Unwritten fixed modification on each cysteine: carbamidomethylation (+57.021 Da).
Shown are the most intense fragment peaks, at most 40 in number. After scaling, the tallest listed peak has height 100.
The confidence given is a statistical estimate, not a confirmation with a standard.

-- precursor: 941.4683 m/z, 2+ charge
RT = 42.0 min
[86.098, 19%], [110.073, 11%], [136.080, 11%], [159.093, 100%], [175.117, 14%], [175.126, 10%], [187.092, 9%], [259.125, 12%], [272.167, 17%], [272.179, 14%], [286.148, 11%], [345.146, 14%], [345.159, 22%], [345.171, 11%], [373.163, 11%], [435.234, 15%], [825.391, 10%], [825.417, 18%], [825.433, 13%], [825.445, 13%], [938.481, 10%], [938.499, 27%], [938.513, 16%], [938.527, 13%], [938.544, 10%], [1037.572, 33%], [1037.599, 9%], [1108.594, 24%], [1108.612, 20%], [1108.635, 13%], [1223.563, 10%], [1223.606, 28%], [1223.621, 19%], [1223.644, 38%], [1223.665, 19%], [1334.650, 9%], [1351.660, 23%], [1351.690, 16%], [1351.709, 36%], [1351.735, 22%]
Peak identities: immonium L/I (86.098), immonium W (159.093), y1 (175.117), y2 (272.167), b3 (345.159), internal WW-CO (345.171), internal WW (373.163), y3 (435.234), y6 (825.433), y7 (938.513), y8 (1037.572), y9 (1108.612), y10 (1223.644), y11-NH3 (1334.650), y11 (1351.709)
Peptide call: TGWWQDAVIYQVYPR
Probability correct: 99%
Mods: none
Monoisotopic mass: 1880.9210 Da
Cleavages seen: 10 of 14
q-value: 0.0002
Observed mass: 1880.922 Da
Order not shown by the fragments: T1-W3, Y10-V12

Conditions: The material is from Streptomyces globisporus. Conditions of this sample: material: mycelium; setting: rhizosphere isolate of wild medicinal plants; medium: ISP-4 broth; time: 3 days growth; extract: intracellular proteins, tryptic digest. Protease for the digest: trypsin. Spectra were acquired on TripleTOF 5600.